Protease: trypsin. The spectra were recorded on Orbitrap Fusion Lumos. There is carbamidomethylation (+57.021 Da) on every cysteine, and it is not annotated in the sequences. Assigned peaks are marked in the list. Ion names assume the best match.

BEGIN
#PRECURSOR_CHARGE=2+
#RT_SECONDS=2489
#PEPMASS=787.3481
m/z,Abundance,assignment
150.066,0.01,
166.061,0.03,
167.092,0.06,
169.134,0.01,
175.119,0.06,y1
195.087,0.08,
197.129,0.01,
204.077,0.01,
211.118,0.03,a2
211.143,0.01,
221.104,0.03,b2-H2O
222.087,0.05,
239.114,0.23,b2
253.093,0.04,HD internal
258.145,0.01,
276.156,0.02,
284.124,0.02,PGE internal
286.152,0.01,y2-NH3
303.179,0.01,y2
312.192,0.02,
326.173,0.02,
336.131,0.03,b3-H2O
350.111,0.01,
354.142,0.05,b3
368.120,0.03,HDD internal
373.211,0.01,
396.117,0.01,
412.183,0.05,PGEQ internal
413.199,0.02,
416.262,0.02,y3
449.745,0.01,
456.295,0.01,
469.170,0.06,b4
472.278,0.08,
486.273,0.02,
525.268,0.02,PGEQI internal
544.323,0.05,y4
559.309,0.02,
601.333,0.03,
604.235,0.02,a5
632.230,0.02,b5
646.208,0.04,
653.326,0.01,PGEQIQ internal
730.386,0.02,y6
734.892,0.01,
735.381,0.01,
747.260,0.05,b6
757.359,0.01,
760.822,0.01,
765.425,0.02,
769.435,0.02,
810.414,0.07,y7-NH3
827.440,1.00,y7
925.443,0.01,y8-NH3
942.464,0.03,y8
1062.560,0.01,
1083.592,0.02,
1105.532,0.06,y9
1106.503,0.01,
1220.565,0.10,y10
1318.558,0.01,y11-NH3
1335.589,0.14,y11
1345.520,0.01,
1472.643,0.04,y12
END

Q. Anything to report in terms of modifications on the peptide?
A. No, none to report.

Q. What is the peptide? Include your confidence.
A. THDDYDPGEQIQR, 99%

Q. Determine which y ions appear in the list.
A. y1, y2, y3, y4, y6, y7, y8, y9, y10, y11 and y12.

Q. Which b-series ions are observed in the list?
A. b2, b3, b4, b5 and b6.

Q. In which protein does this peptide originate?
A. Uncharacterized protein (g.33881, A0A1B6FTT2, Cuerna arida), residues 171 to 183.